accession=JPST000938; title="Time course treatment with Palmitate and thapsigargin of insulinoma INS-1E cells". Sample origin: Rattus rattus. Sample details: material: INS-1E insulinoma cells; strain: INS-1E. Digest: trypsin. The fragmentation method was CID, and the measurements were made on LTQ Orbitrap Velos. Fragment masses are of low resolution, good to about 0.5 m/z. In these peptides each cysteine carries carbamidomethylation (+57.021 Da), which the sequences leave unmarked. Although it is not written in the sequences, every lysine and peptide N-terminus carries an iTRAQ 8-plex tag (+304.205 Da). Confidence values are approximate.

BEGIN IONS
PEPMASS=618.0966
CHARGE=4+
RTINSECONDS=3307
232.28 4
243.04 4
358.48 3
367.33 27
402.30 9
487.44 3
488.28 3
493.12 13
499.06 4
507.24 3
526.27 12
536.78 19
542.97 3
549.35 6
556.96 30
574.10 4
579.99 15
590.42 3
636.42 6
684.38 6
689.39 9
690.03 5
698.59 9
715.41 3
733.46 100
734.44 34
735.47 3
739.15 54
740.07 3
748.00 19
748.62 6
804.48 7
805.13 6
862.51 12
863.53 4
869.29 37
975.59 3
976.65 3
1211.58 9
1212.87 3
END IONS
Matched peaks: 232.28 y2; 367.33 y7^2; 402.30 y4; 488.28 y9^2; 507.24 b6^2; 549.35 y5; 556.96 b7^2; 636.42 y6; 698.59 b10^2; 715.41 y7-H2O; 733.46 y7; 734.44 y7 M+1; 739.15 b11-H2O^2; 748.00 b11^2; 804.48 b12^2; 862.51 y8; 863.53 y8 M+1; 869.29 b13^2; 975.59 y9; 1211.58 b8
ID: TLHVEEVVPSVIEPSFGLGR [0.99]
Modifications: only the fixed ones; Formula: C105[13C]7H181N28[15N]O33; Precursor error: -0.4 ppm; Intensity explained: 75%; Bonds covered: 11 of 19; Stretches of unproven order: T1-E6, P9-S10, G17-L18, G19-R20